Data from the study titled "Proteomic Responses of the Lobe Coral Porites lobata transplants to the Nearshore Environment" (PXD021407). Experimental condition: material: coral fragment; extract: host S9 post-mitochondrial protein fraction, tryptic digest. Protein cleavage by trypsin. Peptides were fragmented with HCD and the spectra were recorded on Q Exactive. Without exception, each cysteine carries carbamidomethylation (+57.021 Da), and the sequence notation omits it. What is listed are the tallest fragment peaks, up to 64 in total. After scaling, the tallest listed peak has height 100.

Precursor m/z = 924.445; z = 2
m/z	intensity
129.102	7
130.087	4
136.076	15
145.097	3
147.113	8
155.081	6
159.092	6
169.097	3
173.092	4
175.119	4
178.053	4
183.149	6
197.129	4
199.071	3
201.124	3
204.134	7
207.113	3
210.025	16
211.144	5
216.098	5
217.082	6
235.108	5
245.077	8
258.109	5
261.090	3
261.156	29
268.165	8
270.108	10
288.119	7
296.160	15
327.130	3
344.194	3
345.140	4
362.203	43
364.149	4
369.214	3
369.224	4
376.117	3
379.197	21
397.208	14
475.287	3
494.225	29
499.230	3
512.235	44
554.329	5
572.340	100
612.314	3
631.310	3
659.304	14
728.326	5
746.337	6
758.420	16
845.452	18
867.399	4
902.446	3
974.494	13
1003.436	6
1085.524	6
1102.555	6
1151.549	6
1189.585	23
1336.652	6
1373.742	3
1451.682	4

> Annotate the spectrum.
{"147.113": "y1", "204.134": "y2", "261.156": "y3", "362.203": "y4", "475.287": "y5", "572.340": "y6", "758.420": "y7", "845.452": "y8", "974.494": "y9", "1102.555": "y10", "1189.585": "y11", "1336.652": "y12", "1451.682": "y13", "296.160": "b3", "397.208": "b4", "512.235": "b5", "659.304": "b6", "746.337": "b7", "1003.436": "b9", "129.102": "y1-18", "130.087": "y1-17", "344.194": "y4-18", "554.329": "y6-18", "1085.524": "y10-17", "207.113": "b2-18", "379.197": "b4-18", "494.225": "b5-18", "728.326": "b7-18", "197.129": "a2", "268.165": "a3", "369.214": "a4", "631.310": "a6", "145.097": "internal AT-28", "155.081": "internal AT-18", "173.092": "internal AT", "183.149": "internal PI-28", "199.071": "internal TD-18", "211.144": "internal PI", "216.098": "internal SQ", "217.082": "internal TD", "235.108": "internal FS", "258.109": "internal QE", "270.108": "internal ATD-18", "288.119": "internal ATD", "327.130": "internal SQE-18", "345.140": "internal SQE", "364.149": "internal TDF", "159.092": "imm W"}

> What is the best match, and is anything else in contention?
[-17.0265]-QLATDFSQESWPITGGK
Confidence: 0.99
Competing matches: nothing close

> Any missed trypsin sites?
None.

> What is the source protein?
Lethal giant larvae (PLOB_00004736, A0ABN8NB81), residues 412 to 428.

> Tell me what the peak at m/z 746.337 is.
The peak at m/z 746.337 is the ion b7, which here means the first 7 residues (QLATDFS), charge 1+.

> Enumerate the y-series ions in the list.
y1, y2, y3, y4, y5, y6, y7, y8, y9, y10, y11, y12 and y13.